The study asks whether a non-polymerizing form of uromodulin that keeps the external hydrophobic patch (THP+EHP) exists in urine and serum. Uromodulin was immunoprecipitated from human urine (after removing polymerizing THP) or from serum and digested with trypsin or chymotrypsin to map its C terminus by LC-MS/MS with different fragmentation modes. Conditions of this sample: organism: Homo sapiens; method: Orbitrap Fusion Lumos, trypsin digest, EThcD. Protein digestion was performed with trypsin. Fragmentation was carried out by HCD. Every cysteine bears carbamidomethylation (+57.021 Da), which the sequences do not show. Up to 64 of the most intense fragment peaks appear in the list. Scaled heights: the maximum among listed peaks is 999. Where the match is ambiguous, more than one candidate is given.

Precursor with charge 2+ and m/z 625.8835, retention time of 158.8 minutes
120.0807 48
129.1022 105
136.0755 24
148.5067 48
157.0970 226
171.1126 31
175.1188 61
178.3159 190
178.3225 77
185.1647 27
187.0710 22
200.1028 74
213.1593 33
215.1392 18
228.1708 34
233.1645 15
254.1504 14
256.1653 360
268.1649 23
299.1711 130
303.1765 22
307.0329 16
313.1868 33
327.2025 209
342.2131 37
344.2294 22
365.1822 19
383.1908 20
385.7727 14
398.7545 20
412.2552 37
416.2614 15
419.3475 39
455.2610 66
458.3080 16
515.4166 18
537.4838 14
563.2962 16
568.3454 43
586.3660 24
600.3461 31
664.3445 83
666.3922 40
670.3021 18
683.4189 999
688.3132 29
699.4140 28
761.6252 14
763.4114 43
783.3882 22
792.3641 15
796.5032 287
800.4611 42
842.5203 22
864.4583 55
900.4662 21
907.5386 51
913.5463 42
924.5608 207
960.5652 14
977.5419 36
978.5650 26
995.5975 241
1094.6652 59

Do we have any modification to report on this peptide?
Yes. What should be reported: carbamylation on the N-terminus.

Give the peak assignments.
a1+ at 129.1022 | b1+ at 157.0970 | internal-VA at 171.1126 | y1+ at 175.1188 | internal-AQ at 200.1028 | a2+ at 228.1708 | b2+ at 256.1653 | internal-LPG at 268.1649 | internal-VAQ at 299.1711 | y2+ at 303.1765 | internal-AQL at 313.1868 | b3+ at 327.2025 | y6++ at 342.2131 | y7++ at 398.7545 | internal-VAQL at 412.2552 | y3+ at 416.2614 | b4+ at 455.2610 | b5+ at 568.3454 | y5+ at 586.3660 | y6-NH3+ at 666.3922 | y6+ at 683.4189 | y7+ at 796.5032 | y8-NH3+ at 907.5386 | y8+ at 924.5608 | y9-NH3+ at 978.5650 | y9+ at 995.5975 | y10+ at 1094.6652

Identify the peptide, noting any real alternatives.
1) (carb)-LVAQLPGLLQR, probability 0.85

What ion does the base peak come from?
At m/z 683.4189 the ion is y6+, which denotes the last 6 residues (PGLLQR), charge 1+.

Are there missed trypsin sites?
No.

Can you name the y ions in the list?
y1, y2, y3, y5, y6, y7, y8, y9 and y10.